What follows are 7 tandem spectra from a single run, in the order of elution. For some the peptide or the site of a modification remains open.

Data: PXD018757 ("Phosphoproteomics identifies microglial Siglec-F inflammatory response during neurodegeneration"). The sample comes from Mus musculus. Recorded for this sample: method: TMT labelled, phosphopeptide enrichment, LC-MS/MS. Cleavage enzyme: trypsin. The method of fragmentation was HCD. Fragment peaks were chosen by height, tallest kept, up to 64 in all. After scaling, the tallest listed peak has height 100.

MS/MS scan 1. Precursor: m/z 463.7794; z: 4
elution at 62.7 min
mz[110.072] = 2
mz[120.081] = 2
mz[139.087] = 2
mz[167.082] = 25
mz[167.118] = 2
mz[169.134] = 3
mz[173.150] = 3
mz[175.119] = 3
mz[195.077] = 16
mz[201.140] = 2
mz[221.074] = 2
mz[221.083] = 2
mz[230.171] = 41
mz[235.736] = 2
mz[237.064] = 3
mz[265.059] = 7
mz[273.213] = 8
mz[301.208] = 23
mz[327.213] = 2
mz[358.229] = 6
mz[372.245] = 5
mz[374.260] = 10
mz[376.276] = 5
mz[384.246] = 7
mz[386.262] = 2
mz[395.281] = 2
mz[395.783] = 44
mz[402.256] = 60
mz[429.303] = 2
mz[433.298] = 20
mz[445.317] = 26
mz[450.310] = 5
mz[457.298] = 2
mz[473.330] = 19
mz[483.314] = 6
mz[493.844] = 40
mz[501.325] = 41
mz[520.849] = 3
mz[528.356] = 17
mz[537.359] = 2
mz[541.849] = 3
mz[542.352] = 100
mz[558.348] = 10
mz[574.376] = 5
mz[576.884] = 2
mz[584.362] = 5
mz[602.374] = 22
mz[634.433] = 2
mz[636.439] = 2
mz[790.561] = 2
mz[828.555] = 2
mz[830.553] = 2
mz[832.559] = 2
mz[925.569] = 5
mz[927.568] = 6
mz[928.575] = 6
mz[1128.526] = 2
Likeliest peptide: (tmt)-ATVTPS(ph)PVK(tmt)GK(tmt) 0.99
Peak annotations: 376.276 -> y1+, 433.298 -> y2+, 790.561 -> y3+, 395.783 -> y3++, 445.317 -> y4++, 493.844 -> y5++, 301.208 -> b1+, 402.256 -> b2+, 501.325 -> b3+, 602.374 -> b4+, 528.356 -> y6-H3PO4++, 576.884 -> y7-H3PO4++, 384.246 -> b2-H2O+, 483.314 -> b3-H2O+, 584.362 -> b4-H2O+, 273.213 -> a1+, 374.260 -> a2+, 473.330 -> a3+, 574.376 -> a4+, 237.064 -> internal PS(ph)-CO, 265.059 -> internal PS(ph), 230.171 -> cleaved tag

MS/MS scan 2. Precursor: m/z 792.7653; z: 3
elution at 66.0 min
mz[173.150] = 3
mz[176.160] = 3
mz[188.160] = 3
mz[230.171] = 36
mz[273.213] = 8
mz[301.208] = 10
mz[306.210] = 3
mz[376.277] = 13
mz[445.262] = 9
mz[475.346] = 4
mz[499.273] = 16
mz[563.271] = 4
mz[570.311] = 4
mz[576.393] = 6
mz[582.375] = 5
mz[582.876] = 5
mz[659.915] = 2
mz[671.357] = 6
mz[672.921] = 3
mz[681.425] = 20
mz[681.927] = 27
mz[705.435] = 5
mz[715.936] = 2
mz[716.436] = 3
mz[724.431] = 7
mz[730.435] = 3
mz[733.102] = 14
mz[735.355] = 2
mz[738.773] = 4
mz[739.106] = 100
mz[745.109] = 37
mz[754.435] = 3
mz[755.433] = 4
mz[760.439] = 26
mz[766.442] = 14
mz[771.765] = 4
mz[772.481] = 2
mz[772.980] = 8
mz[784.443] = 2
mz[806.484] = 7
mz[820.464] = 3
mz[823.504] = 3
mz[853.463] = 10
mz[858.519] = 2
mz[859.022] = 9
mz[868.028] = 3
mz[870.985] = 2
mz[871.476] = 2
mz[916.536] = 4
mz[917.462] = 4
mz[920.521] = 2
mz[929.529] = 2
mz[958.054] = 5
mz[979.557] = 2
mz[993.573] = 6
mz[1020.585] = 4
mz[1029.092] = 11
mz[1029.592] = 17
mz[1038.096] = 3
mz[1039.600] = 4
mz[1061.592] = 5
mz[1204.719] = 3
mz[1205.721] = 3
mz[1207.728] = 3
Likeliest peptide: (tmt)-AM(ox)DATLS(ph)PTK(tmt)TETVK(tmt) 0.99
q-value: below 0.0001
Peak annotations: 376.277 -> y1+, 475.346 -> y2+, 576.393 -> y3+, 705.435 -> y4+, 806.484 -> y5+, 582.375 -> y6++, 681.425 -> y8++, 301.208 -> b1+, 563.271 -> b3+, 735.355 -> b5+, 715.936 -> y9-H3PO4++, 772.481 -> y10-H3PO4++, 858.519 -> y12-H3PO4++, 499.273 -> b3-CH4SO+, 570.311 -> b4-CH4SO+, 671.357 -> b5-CH4SO+, 784.443 -> b6-CH4SO+, 917.462 -> b7-H3PO4+, 273.213 -> a1+, 230.171 -> cleaved tag, 582.876 -> y6++ 13C, 681.927 -> y8++ 13C, 716.436 -> y9-H3PO4++ 13C

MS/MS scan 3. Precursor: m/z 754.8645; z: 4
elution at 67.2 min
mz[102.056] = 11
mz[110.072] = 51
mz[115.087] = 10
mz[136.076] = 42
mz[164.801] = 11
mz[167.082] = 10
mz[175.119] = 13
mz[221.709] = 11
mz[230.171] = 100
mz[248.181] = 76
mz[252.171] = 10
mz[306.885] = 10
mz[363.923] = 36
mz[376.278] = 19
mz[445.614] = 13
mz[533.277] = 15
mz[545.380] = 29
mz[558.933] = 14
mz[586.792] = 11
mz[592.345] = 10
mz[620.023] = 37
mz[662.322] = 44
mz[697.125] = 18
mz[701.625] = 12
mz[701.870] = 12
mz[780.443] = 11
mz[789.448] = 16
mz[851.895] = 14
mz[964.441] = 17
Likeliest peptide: (tmt)-ESSESTNT(ph)T(ph)IEDEDTK(tmt)VRK(tmt) 0.25 / (tmt)-ESSEST(ph)NT(ph)TIEDEDTK(tmt)VRK(tmt) 0.15 / (tmt)-ESSES(ph)TNT(ph)TIEDEDTK(tmt)VRK(tmt) 0.15 / (tmt)-ESSES(ph)T(ph)NTTIEDEDTK(tmt)VRK(tmt) 0.10 / anything else 0.35
Same sequence; the site is what is uncertain.
Peak annotations, taking the likeliest candidate: 376.278 -> y1+, 545.380 -> y5++, 363.923 -> y5+++, 789.448 -> y9++, 533.277 -> b3+, 662.322 -> b4+, 964.441 -> b7+, 780.443 -> y9-H2O++, 102.056 -> E immonium, 230.171 -> cleaved tag

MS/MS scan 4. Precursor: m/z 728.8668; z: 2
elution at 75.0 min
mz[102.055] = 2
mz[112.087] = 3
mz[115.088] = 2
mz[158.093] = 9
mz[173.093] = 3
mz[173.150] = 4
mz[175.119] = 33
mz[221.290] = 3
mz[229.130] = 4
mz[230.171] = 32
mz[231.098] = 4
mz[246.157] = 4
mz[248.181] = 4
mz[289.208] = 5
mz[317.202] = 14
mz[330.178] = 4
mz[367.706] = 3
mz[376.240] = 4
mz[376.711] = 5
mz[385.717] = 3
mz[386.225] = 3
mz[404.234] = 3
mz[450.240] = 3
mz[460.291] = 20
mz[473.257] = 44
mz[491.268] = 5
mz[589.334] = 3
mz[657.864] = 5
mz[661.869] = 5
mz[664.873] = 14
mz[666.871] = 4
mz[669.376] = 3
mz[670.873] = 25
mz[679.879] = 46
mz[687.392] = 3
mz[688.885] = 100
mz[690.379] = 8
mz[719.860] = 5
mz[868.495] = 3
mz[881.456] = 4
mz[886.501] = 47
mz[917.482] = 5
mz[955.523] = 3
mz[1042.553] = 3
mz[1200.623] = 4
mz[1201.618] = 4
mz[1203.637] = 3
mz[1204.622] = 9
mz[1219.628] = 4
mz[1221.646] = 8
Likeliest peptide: (tmt)-SSS(ph)PVTELTAR 0.99
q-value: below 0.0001
Peak annotations: 175.119 -> y1+, 246.157 -> y2+, 460.291 -> y4+, 589.334 -> y5+, 690.379 -> y6+, 886.501 -> y8+, 317.202 -> b1+, 404.234 -> b2+, 158.093 -> y1-NH3+, 229.130 -> y2-NH3+, 330.178 -> y3-NH3+, 868.495 -> y8-H2O+, 955.523 -> y9-H3PO4+, 1042.553 -> y10-H3PO4+, 386.225 -> b2-H2O+, 473.257 -> b3-H3PO4+, 669.376 -> b5-H3PO4+, 289.208 -> a1+, 376.240 -> a2+, 679.879 -> parent-H3PO4++, 719.860 -> parent-H2O++, 173.093 -> internal TA, 231.098 -> internal TE, 102.055 -> E immonium, 112.087 -> R-NH3 immonium, 230.171 -> cleaved tag

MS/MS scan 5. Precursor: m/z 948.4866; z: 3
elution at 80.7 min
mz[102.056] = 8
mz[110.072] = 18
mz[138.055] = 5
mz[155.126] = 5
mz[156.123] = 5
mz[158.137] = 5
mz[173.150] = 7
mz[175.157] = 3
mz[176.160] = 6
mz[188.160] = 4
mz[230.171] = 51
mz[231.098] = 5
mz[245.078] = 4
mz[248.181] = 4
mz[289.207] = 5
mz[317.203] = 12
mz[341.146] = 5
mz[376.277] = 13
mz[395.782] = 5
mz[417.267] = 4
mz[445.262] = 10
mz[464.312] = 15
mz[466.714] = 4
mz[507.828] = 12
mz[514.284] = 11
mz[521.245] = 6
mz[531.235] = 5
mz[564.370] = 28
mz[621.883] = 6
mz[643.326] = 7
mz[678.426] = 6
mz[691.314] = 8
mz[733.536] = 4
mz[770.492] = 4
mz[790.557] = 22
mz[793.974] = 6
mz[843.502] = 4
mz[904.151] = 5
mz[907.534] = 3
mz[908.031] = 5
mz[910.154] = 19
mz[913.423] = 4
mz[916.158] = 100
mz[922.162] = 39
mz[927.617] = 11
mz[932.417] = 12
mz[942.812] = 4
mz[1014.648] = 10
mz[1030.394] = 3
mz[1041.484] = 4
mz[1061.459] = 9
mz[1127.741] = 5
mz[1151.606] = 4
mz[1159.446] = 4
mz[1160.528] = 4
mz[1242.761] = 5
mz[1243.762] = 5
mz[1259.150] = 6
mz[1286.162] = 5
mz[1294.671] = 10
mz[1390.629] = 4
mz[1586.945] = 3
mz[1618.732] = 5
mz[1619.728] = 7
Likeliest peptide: (tmt)-SQS(ph)ESSDEVTELDLSHGK(tmt)K(tmt) 0.80 / (tmt)-SQSES(ph)SDEVTELDLSHGK(tmt)K(tmt) 0.10 / (tmt)-SQSESS(ph)DEVTELDLSHGK(tmt)K(tmt) 0.05
Same sequence; the site is what is uncertain.
Peak annotations, taking the likeliest candidate: 376.277 -> y1+, 733.536 -> y2+, 790.557 -> y3+, 395.782 -> y3++, 927.617 -> y4+, 464.312 -> y4++, 1014.648 -> y5+, 507.828 -> y5++, 1127.741 -> y6+, 564.370 -> y6++, 1242.761 -> y7+, 621.883 -> y7++, 678.426 -> y8++, 907.534 -> y12++, 317.203 -> b1+, 445.262 -> b2+, 1030.394 -> b7+, 1159.446 -> b8+, 514.284 -> b3-H3PO4+, 643.326 -> b4-H3PO4+, 932.417 -> b7-H3PO4+, 1061.459 -> b8-H3PO4+, 1160.528 -> b9-H3PO4+, 1390.629 -> b11-H3PO4+, 1618.732 -> b13-H3PO4+, 289.207 -> a1+, 417.267 -> a2+, 942.812 -> parent-NH3+++, 231.098 -> internal TE, 245.078 -> internal DE, 102.056 -> E immonium, 110.072 -> H immonium, 230.171 -> cleaved tag, 908.031 -> y12++ 13C, 1243.762 -> y7+ 13C, 1619.728 -> b13-H3PO4+ 13C

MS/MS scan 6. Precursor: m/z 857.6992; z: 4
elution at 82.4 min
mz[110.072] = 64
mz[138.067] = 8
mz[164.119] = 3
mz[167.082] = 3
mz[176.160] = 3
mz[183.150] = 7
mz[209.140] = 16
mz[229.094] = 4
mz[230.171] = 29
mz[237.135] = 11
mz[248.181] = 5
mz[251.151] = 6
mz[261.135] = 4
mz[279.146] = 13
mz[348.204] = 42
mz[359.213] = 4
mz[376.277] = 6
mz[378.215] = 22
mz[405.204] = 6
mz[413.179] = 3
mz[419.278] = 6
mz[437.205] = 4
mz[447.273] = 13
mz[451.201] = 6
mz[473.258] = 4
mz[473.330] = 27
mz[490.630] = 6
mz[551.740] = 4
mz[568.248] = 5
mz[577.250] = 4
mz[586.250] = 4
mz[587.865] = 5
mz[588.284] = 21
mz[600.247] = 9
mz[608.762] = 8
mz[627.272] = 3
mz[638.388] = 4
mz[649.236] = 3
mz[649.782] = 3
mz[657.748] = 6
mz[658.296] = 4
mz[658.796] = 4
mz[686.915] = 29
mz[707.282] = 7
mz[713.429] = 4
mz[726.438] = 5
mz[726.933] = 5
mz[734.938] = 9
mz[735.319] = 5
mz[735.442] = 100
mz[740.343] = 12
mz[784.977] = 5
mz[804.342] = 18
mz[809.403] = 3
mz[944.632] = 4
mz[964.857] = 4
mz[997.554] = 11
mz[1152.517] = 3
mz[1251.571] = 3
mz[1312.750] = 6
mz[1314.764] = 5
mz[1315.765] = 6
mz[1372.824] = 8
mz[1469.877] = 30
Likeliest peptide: (tmt)-ENDM(ox)S(ph)PSNNVVPIHVPPTTENK(tmt)PK(tmt) 0.98
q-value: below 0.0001
Peak annotations: 376.277 -> y1+, 473.330 -> y2+, 944.632 -> y4+, 587.865 -> y6++, 638.388 -> y7++, 1372.824 -> y8+, 686.915 -> y8++, 1469.877 -> y9+, 735.442 -> y9++, 490.630 -> y9+++, 784.977 -> y10++, 359.213 -> b1+, 473.258 -> b2+, 588.284 -> b3+, 735.319 -> b4+, 726.438 -> y9-H2O++, 726.933 -> y9-NH3++, 804.342 -> b5-H3PO4+, 209.140 -> internal HV-CO, 229.094 -> internal NN, 237.135 -> internal HV, 251.151 -> internal IH, 348.204 -> internal PIH, 413.179 -> internal PSNN, 447.273 -> internal VPIH, 110.072 -> H immonium, 230.171 -> cleaved tag

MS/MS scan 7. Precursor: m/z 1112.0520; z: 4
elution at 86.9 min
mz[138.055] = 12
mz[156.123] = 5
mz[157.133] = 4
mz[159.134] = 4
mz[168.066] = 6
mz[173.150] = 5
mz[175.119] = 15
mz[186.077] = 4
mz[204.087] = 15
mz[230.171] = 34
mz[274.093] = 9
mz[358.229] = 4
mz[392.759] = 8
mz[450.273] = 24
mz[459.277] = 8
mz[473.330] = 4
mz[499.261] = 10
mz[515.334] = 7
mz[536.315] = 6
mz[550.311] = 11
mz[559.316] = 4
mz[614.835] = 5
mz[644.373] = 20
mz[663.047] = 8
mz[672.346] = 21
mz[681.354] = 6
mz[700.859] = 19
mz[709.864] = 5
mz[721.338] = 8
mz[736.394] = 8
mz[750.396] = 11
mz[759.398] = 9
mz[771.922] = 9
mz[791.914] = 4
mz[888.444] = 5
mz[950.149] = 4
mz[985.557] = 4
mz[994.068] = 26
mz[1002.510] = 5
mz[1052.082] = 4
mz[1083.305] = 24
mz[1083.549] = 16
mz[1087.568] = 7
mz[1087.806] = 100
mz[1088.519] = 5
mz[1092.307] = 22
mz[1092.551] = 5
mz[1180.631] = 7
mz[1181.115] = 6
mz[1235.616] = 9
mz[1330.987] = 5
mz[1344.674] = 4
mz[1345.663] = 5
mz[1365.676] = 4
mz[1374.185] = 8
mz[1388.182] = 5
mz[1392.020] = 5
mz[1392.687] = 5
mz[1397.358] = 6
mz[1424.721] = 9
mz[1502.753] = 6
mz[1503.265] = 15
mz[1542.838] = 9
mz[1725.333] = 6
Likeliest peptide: (tmt)-QK(tmt)S(ph)DAEEDGVTGSQDEEDSK(tmt)PK(tmt)AEEDEILNR 0.99
Peak annotations: 175.119 -> y1+, 515.334 -> y4+, 644.373 -> y5+, 759.398 -> y6+, 888.444 -> y7+, 1088.519 -> y9+, 1542.838 -> y11+, 771.922 -> y11++, 994.068 -> y13++, 663.047 -> y13+++, 1180.631 -> y16++, 1374.185 -> y20++, 1424.721 -> y21++, 950.149 -> y21+++, 1502.753 -> y23++, 1083.549 -> y25+++, 358.229 -> b1+, 499.261 -> b4++, 721.338 -> b8++, 985.557 -> y13-NH3++, 1365.676 -> y20-NH3++, 392.759 -> b3-H3PO4++, 450.273 -> b4-H3PO4++, 550.311 -> b6-H3PO4++, 614.835 -> b7-H3PO4++, 672.346 -> b8-H3PO4++, 700.859 -> b9-H3PO4++, 750.396 -> b10-H3PO4++, 1087.568 -> parent-H3PO4++++, 230.171 -> cleaved tag, 1503.265 -> y23++ 13C